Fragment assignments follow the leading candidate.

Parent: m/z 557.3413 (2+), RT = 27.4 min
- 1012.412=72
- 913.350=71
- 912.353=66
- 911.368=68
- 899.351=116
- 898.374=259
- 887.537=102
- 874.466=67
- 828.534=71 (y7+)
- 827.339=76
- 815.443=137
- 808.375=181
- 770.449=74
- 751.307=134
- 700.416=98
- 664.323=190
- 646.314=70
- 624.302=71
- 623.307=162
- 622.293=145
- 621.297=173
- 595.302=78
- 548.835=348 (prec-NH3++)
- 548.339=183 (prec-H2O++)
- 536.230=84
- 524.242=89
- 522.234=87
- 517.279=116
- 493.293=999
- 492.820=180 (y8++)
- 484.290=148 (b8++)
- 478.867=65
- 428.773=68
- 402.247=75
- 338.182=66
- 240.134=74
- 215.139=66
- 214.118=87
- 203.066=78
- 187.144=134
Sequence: ERAVELLRK
How sure: good, 90%
PTMs: none
Formula: C48H88N16O14
Calculated monoisotopic mass: 1112.6666 Da
Precursor error: +1.3 ppm
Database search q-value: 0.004
Residues the ladder does not order: A3-R8

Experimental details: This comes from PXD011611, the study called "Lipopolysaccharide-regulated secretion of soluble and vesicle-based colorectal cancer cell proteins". Source organism: Homo sapiens. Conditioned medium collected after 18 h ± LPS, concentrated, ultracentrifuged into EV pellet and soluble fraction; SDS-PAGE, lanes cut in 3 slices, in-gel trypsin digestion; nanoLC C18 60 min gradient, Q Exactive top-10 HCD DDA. Conditions of this sample: health: colorectal cancer. Enzymatic digestion was performed using trypsin. Spectra from Q Exactive, fragmentation method HCD.